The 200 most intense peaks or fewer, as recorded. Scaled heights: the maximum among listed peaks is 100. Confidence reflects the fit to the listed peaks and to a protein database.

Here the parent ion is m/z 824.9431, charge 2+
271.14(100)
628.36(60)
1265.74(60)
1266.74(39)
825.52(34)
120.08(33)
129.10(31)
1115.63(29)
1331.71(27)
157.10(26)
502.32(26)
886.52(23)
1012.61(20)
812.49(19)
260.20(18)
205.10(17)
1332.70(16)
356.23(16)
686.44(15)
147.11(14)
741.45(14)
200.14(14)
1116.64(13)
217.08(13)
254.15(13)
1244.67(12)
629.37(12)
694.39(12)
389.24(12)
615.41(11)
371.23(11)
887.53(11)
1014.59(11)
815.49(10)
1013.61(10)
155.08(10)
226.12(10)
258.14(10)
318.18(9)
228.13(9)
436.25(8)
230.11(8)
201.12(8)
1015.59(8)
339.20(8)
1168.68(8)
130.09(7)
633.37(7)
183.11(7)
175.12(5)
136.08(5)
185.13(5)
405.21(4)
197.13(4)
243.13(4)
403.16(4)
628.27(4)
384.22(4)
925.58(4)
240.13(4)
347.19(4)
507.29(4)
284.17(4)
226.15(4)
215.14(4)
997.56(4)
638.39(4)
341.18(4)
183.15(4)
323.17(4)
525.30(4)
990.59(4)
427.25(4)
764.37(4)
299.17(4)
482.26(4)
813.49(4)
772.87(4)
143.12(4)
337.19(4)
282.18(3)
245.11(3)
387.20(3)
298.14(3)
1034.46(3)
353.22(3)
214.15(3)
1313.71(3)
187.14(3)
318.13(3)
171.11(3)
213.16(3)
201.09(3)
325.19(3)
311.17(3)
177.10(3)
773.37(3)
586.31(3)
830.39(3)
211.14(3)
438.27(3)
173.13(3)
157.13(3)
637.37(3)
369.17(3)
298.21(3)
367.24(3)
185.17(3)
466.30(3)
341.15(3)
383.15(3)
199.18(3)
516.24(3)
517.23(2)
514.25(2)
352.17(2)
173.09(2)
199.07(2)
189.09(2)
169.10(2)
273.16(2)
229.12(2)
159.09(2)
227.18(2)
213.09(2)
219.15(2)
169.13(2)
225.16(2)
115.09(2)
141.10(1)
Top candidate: FGISETQAEAILELK
Conf.: 0.99
Runners-up: none
PTMs: none | Molecular formula: C74H121N17O25 | Theoretical neutral mass: 1647.8720 Da | Error: -0.2 ppm | Matched intensity: 34% | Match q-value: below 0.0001 | Order taken from the database: F1-G2
Assignments: F immonium at 120.08; y1-H2O at 129.10; y1-NH3 at 130.09; y1 at 147.11; a2 at 177.10; b2 at 205.10; GIS-H2O internal at 240.13; GIS internal at 258.14; y2 at 260.20; AIL internal at 298.21; SET internal at 318.13; b3 at 318.18; y3-H2O at 371.23; b4-H2O at 387.20; y3 at 389.24; b4 at 405.21; EAIL internal at 427.25; y4 at 502.32; b5-H2O at 516.24; y5 at 615.41; y6 at 686.44; y7 at 815.49; y8 at 886.52; y8 iso1 at 887.53; y9-NH3 at 997.56; y9 at 1014.59; y9 iso1 at 1015.59; b10 at 1034.46; y10 at 1115.63; y10 iso1 at 1116.64; y11 at 1244.67; y12-H2O at 1313.71; y12 at 1331.71
Apparently also in the isolation window: GVNLPGVSIALPALAEK (2+), giving b2 at 157.10; b3 at 271.14; y3 at 347.19; b4 at 384.22; y6 at 628.36; b7 at 637.37; y7 at 741.45; y10 at 1012.61; y13 at 1265.74

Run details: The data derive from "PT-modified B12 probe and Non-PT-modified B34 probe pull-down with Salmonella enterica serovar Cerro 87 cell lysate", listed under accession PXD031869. Organism(s): Salmonella enterica subsp. enterica serovar Cerro. Recorded for this sample: strain: Cerro 87; material: cell lysate pull-down; medium: LB; treatment: PT-modified DNA probe B12 pull-down. Cleavage enzyme: trypsin. The spectra were recorded on Q Exactive.